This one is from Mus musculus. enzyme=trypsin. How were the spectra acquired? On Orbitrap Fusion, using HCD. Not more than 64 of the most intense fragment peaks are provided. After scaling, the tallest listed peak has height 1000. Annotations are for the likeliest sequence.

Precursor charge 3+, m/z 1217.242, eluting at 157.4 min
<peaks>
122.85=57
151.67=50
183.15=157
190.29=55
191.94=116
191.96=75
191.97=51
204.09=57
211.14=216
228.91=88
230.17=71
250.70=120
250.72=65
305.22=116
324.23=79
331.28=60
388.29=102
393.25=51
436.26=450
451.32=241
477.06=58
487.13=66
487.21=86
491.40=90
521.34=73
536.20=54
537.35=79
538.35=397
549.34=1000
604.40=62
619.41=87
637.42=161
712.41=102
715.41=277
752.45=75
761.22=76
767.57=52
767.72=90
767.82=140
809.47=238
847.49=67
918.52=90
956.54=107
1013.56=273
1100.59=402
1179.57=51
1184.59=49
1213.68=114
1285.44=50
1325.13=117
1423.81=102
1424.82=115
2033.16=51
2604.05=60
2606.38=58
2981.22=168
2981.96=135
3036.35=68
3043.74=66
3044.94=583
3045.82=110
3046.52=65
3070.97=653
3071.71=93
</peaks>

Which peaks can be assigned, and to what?
* 451.32 = y1 +K[+304.2071]
* 538.35 = y2 +S
* 637.42 = y3 +V
* 752.45 = y4 +D
* 809.47 = y5 +G
* 956.54 = y6 +F
* 1013.56 = y7 +G
* 1100.59 = y8 +S
* 1213.68 = y9 +L
* 1423.81 = y11 +PL
* 712.41 = y11^2+
* 436.26 = b1 +[+304.2071]-M
* 549.34 = b2 +I
* 619.41 = y3-H2O
* 715.41 = b4-H3PO4
* 521.34 = a2
* 183.15 = int IP-CO
* 211.14 = int IP
* 324.23 = int PLL
* 305.22 = cleaved tag
* 1424.82 = y11 iso1

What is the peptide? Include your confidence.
{"[+304.2071]-MIPS[+79.9663]PPEDDEEEDNDEPLLSGFGDVSK[+304.2071]": "99%"}

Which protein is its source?
Rab GTPase-activating protein 1 (Rabgap1, A2AWA9), residues 500 to 526.